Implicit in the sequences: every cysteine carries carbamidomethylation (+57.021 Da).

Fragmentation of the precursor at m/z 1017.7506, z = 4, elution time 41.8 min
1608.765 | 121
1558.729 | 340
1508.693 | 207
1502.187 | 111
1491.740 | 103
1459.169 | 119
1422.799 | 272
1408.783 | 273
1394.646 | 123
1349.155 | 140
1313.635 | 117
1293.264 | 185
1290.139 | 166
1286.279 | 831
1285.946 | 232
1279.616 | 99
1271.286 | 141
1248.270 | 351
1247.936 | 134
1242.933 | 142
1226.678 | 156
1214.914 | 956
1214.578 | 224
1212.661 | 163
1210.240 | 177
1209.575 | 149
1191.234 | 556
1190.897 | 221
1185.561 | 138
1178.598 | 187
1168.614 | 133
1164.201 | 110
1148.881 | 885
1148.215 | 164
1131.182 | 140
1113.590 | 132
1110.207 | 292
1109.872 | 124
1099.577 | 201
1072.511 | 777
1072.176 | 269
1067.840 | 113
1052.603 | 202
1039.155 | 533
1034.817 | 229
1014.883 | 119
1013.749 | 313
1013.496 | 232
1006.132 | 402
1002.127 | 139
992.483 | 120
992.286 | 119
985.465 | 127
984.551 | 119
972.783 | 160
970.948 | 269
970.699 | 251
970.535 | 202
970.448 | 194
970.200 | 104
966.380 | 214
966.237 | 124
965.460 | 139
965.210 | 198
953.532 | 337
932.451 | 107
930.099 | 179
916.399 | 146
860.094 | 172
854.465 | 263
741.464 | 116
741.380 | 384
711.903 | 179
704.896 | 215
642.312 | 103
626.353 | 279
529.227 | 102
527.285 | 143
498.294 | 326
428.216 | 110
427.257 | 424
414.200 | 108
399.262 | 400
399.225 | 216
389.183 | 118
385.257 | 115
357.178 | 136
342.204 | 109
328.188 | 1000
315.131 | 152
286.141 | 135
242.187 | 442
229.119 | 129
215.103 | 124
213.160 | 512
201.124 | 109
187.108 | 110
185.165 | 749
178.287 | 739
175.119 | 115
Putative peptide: LVDVAQDLVVTEDDCGTHE[+14.0157]GIM[+15.9949]MTPVIEGGDVKEPLR
How sure: very low
Other possibilities: LVDVAQDLVVTE[+14.0157]DDCGTHEGIM[+15.9949]MTPVIEGGDVKEPLR (very low); LVDVAQDLVVTEDDCGTHE[+14.0157]GIMM[+15.9949]TPVIEGGDVKEPLR (very low); LVDVAQDLVVTEDDCGTHEGIM[+15.9949]MTPVIE[+14.0157]GGDVKEPLR (very low)
The peaks do not settle the modification site.
Annotated peaks (best match):
* 175.119 = y1
* 185.165 = a2
* 213.160 = b2
* 286.141 = int DVA
* 315.131 = int AQD
* 328.188 = b3
* 342.204 = int VIE
* 357.178 = int QDL
* 385.257 = y3
* 399.225 = int VIEG
* 399.262 = a4
* 414.200 = int DVAQ
* 427.257 = b4
* 428.216 = int AQDL
* 498.294 = b5
* 626.353 = b6
* 704.896 = y13^2
* 741.380 = b7
* 741.464 = y6
* 854.465 = b8
* 953.532 = b9
* 970.535 = y9
* 1006.132 = y27^3
* 1013.496 = prec-NH3^4
* 1013.749 = prec-NH3^4 13C
* 1039.155 = y28^3
* 1052.603 = b10
* 1072.176 = y29^3
* 1072.511 = y29^3 13C
* 1099.577 = y10
* 1109.872 = y30^3
* 1110.207 = y30^3 13C
* 1148.215 = y31^3
* 1185.561 = b33^3
* 1190.897 = y32^3
* 1191.234 = y32^3 13C
* 1212.661 = y11
* 1214.578 = y33^3
* 1285.946 = y35^3
* 1286.279 = y35^3 13C
* 1408.783 = y13
* 1508.693 = y27^2

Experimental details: The sample derives from Escherichia coli. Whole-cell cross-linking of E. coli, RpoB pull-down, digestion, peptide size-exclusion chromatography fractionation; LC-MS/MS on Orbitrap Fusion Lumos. Experimental condition: fraction: peptide SEC fraction 5. Enzyme used for proteolysis: trypsin. Setup: Orbitrap Fusion Lumos, HCD.